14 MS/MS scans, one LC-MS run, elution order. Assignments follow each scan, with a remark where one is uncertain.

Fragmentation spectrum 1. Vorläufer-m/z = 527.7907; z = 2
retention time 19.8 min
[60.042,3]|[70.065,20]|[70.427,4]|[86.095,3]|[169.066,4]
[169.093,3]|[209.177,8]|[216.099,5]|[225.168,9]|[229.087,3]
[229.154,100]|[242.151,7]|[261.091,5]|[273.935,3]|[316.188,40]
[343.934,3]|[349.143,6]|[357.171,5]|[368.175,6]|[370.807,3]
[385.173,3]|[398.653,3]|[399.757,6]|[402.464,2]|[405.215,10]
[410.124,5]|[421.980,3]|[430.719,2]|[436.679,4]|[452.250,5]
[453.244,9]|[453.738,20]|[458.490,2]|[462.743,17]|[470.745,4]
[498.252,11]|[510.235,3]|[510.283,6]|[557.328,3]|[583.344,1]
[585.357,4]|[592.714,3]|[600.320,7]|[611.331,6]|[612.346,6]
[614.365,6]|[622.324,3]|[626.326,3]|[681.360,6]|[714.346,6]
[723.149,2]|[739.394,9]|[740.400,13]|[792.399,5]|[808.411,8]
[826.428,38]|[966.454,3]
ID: IPASELQSPI (tentative)
Explained peaks: 70.065: immonium P, 86.095: immonium L/I, 216.099: QS internal, 229.154: y_2+, 242.151: LQ internal, 316.188: y_3+, 385.173: PASE internal, 498.252: b_5+, 557.328: y_5+, 583.344: a_6+, 611.331: b_6+, 739.394: b_7+, 808.411: b_8-H2O+, 826.428: b_8+

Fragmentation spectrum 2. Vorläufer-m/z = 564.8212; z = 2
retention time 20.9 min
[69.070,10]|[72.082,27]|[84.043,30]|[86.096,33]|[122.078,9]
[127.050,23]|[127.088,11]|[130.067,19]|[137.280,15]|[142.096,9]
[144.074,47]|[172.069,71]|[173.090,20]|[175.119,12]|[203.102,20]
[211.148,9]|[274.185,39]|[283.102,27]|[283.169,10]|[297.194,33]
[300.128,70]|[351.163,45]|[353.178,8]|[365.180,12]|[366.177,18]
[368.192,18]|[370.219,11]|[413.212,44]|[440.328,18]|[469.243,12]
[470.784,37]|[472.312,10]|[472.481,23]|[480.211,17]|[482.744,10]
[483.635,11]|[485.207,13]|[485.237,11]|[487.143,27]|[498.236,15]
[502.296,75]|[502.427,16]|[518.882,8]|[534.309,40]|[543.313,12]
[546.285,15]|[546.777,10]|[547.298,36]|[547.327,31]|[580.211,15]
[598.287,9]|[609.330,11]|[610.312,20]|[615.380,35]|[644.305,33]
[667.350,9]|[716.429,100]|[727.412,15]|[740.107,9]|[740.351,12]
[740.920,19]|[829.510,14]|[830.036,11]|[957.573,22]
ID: [+43.0058]-QQLTLVEVR (good)
Precursor error: -1.8 ppm
Bond coverage: 7 of 8
Explained peaks: 72.082: immonium V, 84.043: immonium E-H2O, 86.096: immonium L/I, 144.074: a_1+, 172.069: b_1+, 175.119: y_1+, 274.185: y_2+, 283.102: b_2-NH3+, 300.128: b_2+, 413.212: b_3+, 502.296: y_4+, 609.330: b_5-H2O+, 610.312: b_5-NH3+, 615.380: y_5+, 716.429: y_6+, 829.510: y_7+, 957.573: y_8+

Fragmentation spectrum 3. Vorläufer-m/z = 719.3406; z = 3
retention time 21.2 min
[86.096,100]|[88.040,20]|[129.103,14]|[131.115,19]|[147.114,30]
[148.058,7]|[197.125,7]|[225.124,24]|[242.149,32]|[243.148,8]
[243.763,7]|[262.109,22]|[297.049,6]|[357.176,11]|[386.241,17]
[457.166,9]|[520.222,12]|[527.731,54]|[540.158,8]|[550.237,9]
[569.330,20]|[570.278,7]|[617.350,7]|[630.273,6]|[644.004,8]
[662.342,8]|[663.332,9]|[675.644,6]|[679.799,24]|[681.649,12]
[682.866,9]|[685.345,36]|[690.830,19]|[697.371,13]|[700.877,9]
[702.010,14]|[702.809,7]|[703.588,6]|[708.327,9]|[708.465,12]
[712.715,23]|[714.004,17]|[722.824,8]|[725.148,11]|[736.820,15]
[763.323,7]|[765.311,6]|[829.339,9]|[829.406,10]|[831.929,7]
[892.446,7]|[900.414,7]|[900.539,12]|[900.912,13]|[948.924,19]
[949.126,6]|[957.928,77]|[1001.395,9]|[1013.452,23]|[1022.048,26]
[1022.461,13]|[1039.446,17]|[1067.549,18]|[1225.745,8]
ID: LQDLVETTYEQLPSDAPAK + a calcium ion in place of two protons (+37.947 Da) (site open) (tentative)
Explained peaks: 86.096: immonium L/I, 88.040: immonium D, 129.103: y_1-H2O+, 147.114: y_1+, 225.124: b_2-NH3+, 242.149: b_2+, 357.176: b_3+, 386.241: y_4+, 569.330: b_5+, 570.278: y_6-H2O+, 685.345: y_7+, 900.414: y_16++, 900.912: y_16++ M+1, 948.924: y_17-H2O++, 957.928: y_17++, 1013.452: y_18-NH3++

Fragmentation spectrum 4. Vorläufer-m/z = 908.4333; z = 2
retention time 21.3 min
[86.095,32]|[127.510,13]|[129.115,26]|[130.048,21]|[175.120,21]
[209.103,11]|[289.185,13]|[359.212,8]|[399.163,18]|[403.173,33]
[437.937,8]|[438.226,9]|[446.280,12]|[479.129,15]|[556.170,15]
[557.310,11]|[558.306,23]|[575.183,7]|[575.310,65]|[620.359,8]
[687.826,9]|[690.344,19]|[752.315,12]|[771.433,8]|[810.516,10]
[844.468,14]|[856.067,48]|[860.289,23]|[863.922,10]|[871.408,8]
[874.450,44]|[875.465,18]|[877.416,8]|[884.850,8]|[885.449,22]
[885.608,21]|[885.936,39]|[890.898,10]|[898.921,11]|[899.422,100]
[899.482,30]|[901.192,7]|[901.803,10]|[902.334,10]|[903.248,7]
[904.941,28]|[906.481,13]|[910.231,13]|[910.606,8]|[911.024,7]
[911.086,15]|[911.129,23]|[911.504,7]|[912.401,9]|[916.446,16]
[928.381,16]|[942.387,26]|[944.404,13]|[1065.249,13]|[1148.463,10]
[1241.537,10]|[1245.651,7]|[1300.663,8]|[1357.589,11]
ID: EALQPIHDLADEAISR and a calcium ion in place of two protons (+37.947 Da), position not fixed by the fragments (speculative)
Explained peaks: 86.095: immonium L/I, 129.115: immonium R, 175.120: y_1+, 446.280: y_4+, 557.310: y_5-H2O+, 575.310: y_5+, 687.826: y_12++, 690.344: y_6+, 874.450: y_8+, 899.422: parent-H2O++, 942.387: b_8+, 1241.537: b_11+, 1357.589: y_12-NH3+

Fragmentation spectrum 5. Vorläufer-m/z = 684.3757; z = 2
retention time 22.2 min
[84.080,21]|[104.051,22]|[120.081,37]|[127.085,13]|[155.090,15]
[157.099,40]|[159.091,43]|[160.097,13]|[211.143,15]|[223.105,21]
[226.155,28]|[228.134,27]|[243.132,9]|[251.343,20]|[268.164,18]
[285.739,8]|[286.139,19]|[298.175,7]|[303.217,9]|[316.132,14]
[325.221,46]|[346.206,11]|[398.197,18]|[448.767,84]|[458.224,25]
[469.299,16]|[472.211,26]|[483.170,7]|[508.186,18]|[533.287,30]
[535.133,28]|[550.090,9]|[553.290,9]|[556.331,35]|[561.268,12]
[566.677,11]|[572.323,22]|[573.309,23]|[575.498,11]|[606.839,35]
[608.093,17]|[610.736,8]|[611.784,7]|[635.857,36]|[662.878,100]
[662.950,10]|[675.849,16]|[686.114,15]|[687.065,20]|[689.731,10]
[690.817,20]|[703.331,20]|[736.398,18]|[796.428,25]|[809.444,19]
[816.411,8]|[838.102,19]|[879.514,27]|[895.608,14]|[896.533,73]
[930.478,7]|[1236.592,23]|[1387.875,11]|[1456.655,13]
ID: no reliable match

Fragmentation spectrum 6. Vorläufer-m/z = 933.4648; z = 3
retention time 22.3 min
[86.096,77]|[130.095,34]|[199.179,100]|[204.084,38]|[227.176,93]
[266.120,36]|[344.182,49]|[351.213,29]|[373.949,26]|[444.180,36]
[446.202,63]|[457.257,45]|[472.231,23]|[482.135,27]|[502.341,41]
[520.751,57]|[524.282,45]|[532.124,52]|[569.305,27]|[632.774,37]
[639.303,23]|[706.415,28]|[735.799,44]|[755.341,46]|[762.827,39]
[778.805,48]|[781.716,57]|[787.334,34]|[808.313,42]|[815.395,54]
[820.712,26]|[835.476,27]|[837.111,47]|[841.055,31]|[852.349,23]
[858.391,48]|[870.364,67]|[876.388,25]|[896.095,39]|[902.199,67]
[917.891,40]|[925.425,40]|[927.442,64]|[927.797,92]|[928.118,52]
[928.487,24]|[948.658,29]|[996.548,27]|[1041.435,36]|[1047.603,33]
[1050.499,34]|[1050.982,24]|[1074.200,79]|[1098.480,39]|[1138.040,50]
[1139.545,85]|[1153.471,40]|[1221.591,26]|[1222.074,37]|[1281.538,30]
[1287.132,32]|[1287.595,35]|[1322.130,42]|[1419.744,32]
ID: IIETLQHIVLN[+0.9840]NQQDFHDDVSYR (speculative) / IIETLQHIVLNN[+0.9840]QQDFHDDVSYR (speculative) / IIETLQHIVLNNQQDFHDDVSYR selected as M+1 (speculative) / IIETLQHIVLNNQ[+0.9840]QDFHDDVSYR (speculative)
Explained peaks under the best match: 86.096: immonium L/I, 199.179: a_2+, 227.176: b_2+, 446.202: y_7++, 457.257: b_4+, 524.282: y_4+, 632.774: y_10-NH3++, 639.303: y_5+, 835.476: b_7+, 876.388: y_14++, 927.442: parent-H2O+++, 927.797: parent-NH3+++, 1047.603: b_9+, 1050.982: y_17++, 1138.040: b_19++, 1153.471: y_9+, 1222.074: y_20++, 1281.538: y_10+

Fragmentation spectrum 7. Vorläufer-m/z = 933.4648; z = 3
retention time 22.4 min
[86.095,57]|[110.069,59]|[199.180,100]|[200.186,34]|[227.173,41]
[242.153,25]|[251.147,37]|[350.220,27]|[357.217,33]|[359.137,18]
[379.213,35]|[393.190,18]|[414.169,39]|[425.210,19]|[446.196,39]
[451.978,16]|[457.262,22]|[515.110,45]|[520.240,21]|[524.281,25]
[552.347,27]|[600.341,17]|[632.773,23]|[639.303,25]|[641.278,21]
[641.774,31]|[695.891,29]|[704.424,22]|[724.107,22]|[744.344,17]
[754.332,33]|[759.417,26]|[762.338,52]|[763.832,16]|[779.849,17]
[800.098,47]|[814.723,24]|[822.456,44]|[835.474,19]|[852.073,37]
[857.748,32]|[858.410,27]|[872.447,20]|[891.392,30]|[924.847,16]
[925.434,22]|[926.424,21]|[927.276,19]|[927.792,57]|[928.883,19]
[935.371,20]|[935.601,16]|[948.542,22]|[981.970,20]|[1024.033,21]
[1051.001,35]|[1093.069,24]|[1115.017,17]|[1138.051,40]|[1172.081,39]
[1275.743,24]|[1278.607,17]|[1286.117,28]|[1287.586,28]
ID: IIETLQHIVLN[+0.9840]NQQDFHDDVSYR (good) / IIETLQHIVLNNQQDFHDDVSYR selected as M+1 (speculative)
Precursor error: +1.9 ppm
Bond coverage: 13 of 22
Explained peaks under the best match: 86.095: immonium L/I, 110.069: immonium H, 199.180: a_2+, 227.173: b_2+, 350.220: HIV internal, 425.210: y_3+, 446.196: y_7++, 457.262: b_4+, 524.281: y_4+, 552.347: b_5-H2O+, 632.773: y_10-NH3++, 639.303: y_5+, 641.278: y_10++, 754.332: y_6+, 759.417: b_13++, 762.338: y_12++, 835.474: b_7+, 872.447: b_15-NH3++, 891.392: y_7+, 927.792: parent-NH3+++, 948.542: b_8+, 1051.001: y_17++, 1115.017: y_18++, 1138.051: b_19++, 1275.743: b_11+

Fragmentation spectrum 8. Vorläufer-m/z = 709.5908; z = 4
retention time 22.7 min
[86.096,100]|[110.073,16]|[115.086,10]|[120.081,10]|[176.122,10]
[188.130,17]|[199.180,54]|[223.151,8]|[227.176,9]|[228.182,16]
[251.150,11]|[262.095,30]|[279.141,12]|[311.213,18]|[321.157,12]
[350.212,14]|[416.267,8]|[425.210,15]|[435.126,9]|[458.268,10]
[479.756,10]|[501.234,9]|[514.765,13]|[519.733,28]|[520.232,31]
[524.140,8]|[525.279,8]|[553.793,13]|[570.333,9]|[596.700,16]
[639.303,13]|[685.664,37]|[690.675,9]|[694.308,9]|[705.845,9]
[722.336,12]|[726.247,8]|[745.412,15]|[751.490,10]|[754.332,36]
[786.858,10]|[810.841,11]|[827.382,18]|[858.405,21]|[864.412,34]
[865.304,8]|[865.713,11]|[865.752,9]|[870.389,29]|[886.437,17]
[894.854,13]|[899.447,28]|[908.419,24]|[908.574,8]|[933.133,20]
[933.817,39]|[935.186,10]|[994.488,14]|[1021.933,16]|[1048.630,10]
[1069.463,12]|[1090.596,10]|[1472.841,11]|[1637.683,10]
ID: none found

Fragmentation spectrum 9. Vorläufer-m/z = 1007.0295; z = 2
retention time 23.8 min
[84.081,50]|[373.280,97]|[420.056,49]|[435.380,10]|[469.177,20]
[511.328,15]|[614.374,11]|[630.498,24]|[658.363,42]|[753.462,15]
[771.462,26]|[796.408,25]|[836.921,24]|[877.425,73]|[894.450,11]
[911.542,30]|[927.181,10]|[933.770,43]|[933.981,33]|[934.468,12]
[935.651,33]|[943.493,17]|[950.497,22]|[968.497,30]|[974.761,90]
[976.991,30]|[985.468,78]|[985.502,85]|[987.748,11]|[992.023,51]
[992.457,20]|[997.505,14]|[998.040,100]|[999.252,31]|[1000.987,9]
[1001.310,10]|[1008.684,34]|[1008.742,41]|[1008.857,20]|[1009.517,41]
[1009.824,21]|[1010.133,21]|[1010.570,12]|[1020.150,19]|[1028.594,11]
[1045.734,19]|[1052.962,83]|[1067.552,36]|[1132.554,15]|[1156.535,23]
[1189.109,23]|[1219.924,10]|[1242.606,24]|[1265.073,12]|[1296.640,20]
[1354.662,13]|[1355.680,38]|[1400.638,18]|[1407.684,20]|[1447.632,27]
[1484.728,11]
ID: LSSKLEISGLPENAYLLK, carrying a calcium ion in place of two protons (+37.947 Da) at an undetermined site (tentative)
Explained peaks: 84.081: immonium K-NH3, 373.280: y_3+, 511.328: b_5-H2O+, 771.462: b_7+, 933.981: b_17++, 950.497: y_17++, 985.468: y_8+, 1028.594: b_10+, 1242.606: y_11+, 1355.680: y_12+, 1484.728: y_13+

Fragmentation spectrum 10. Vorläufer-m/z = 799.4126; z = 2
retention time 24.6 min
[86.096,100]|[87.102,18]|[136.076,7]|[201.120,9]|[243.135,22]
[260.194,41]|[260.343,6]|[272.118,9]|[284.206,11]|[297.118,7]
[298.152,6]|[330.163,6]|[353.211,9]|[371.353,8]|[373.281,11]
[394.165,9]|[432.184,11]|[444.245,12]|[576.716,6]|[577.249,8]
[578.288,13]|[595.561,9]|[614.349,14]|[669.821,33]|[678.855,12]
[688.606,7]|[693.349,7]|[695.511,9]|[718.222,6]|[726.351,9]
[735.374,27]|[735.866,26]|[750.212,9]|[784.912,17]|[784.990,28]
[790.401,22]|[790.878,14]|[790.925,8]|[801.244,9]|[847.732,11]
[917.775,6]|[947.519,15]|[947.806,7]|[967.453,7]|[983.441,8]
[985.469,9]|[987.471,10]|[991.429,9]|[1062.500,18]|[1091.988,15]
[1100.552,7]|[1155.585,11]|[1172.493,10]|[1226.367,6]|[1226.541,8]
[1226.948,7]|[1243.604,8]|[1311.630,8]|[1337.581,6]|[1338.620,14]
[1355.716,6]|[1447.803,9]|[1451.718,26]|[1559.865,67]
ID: LEISGLPENAYLLK plus a potassium ion in place of a proton (+37.956 Da), site not determined (good)
Explained peaks: 86.096: immonium L/I, 136.076: immonium Y, 243.135: b_2+, 260.194: y_2+, 330.163: EIS internal, 373.281: y_3+, 578.288: y_10++, 790.401: parent-H2O++, 967.453: y_8-H2O+, 985.469: y_8+, 1062.500: b_10+, 1155.585: y_10+, 1338.620: b_12+, 1355.716: y_12+, 1451.718: b_13+

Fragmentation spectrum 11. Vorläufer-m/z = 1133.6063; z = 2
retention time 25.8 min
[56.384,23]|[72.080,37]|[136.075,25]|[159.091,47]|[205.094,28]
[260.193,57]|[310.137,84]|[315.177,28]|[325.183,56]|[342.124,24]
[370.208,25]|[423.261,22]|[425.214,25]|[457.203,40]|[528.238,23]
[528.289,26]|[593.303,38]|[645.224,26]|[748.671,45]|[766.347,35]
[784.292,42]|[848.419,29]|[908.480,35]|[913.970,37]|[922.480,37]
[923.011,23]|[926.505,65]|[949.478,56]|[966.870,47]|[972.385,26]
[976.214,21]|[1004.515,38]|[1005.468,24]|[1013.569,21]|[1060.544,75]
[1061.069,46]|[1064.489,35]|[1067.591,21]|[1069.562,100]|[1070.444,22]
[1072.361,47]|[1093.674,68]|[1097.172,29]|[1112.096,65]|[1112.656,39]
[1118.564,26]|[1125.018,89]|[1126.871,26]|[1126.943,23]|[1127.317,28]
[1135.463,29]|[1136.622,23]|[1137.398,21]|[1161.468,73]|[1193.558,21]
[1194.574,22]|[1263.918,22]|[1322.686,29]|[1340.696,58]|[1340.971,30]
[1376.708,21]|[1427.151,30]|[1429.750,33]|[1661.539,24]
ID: ALQGWKELPTETPLVSAYLK and a sodium ion in place of a proton (+21.982 Da), position not fixed by the fragments (speculative)
Explained peaks: 72.080: immonium V, 136.075: immonium Y, 159.091: immonium W, 260.193: y_2+, 370.208: b_4+, 423.261: y_3+, 913.970: b_17-NH3++, 922.480: b_17++, 926.505: b_8+, 1060.544: b_19++, 1322.686: y_12-H2O+, 1340.696: y_12+, 1376.708: b_12+

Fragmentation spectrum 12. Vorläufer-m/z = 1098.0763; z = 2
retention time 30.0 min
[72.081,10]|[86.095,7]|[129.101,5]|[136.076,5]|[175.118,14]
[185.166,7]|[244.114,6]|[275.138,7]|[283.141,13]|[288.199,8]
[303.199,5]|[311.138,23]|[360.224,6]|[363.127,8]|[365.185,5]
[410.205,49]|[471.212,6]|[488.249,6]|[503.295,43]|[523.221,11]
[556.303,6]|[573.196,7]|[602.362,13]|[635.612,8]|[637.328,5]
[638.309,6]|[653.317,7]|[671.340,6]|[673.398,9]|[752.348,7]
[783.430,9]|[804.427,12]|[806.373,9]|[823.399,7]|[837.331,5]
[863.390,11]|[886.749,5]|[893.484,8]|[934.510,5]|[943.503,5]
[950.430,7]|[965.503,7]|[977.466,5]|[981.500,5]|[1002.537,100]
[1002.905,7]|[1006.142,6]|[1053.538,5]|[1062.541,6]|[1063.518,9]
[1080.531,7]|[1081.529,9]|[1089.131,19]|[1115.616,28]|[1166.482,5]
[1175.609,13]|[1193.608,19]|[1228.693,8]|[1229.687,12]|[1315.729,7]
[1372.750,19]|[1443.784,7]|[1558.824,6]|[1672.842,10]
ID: YFVLNN[+0.9840]AGSLIPTMAVSQLR (fair) / YFVLN[+0.9840]NAGSLIPTMAVSQLR (speculative)
Explained peaks under the best match: 72.081: immonium V, 86.095: immonium L/I, 136.076: immonium Y, 175.118: y_1+, 283.141: a_2+, 288.199: y_2+, 311.138: b_2+, 360.224: FVL internal, 410.205: b_3+, 503.295: y_4+, 602.362: y_5+, 637.328: b_5+, 673.398: y_6+, 752.348: b_6+, 804.427: y_7+, 806.373: b_7-NH3+, 823.399: b_7+, 863.390: b_8-NH3+, 893.484: y_17++, 934.510: y_18-NH3++, 950.430: b_9-NH3+, 1002.537: y_9+, 1062.541: b_10-H2O+, 1063.518: b_10-NH3+, 1080.531: b_10+, 1081.529: b_10+ M+1, 1115.616: y_10+, 1175.609: b_11-H2O+, 1193.608: b_11+, 1228.693: y_11+, 1229.687: y_11+ M+1, 1315.729: y_12+, 1372.750: y_13+, 1443.784: y_14+, 1558.824: y_15+, 1672.842: y_16+

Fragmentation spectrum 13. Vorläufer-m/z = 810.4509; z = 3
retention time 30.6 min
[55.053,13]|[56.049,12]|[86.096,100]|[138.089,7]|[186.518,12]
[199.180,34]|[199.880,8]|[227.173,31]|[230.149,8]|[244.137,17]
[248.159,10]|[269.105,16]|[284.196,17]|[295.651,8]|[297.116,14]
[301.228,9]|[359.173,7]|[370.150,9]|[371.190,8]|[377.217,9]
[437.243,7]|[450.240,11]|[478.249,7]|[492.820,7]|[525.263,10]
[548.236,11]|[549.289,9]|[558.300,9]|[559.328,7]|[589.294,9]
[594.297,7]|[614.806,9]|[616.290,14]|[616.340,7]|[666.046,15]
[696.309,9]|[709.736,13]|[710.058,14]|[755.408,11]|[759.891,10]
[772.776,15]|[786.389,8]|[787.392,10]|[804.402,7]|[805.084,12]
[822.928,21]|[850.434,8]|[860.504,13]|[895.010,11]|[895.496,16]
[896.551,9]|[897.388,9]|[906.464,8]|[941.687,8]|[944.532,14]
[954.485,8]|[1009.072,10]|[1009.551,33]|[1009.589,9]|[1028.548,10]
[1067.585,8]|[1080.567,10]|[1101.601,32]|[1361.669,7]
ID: ILGQEVAFININKELLQ[+0.9840]QVMK (speculative) / ILGQEVAFININKELLQQ[+0.9840]VMK (speculative) / ILGQEVAFININ[+0.9840]KELLQQVMK (speculative)
Explained peaks under the best match: 86.096: immonium L/I, 199.180: a_2+, 227.173: b_2+, 284.196: b_3+, 359.173: QVM internal, 371.190: LQ[+0.9840]Q internal, 377.217: y_3+, 559.328: y_9++, 616.340: y_10++, 860.504: y_7+, 895.496: y_15++, 1009.551: y_17++, 1067.585: b_10-H2O+

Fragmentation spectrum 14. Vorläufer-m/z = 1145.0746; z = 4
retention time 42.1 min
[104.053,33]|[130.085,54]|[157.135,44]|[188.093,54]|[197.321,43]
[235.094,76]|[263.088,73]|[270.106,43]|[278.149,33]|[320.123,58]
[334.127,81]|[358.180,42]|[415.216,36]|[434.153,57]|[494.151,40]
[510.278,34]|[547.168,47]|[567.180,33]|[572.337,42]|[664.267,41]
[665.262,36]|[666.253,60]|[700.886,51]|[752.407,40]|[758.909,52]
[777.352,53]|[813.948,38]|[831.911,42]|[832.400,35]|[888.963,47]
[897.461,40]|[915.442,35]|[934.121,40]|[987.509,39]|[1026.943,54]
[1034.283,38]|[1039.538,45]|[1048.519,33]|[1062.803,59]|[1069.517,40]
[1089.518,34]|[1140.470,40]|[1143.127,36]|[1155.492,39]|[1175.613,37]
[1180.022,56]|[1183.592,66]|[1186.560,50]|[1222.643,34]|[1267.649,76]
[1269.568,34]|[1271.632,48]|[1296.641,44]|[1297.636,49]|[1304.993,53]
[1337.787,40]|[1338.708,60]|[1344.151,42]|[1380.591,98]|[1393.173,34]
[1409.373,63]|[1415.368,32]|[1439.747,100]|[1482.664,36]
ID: MMAC[+57.0215]AVIFETRPALALITTIANVAMKESNMQVASFVYSHMK selected as M+2 (good)
Bond coverage: 13 of 40
Explained peaks: 104.053: immonium M, 130.085: y_1-NH3+, 235.094: a_2+, 263.088: b_2+, 278.149: y_2+, 334.127: b_3+, 415.216: y_3+, 434.153: MAC[+57.0215]A internal, 494.151: b_4+, 664.267: b_6+, 777.352: b_7+, 831.911: b_15++, 934.121: y_25+++, 1069.517: y_9+, 1186.560: y_21++, 1296.641: y_11+, 1297.636: y_11+ M+1, 1344.151: y_24++

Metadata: Cleaved with trypsin. Fragmentation technique: CID.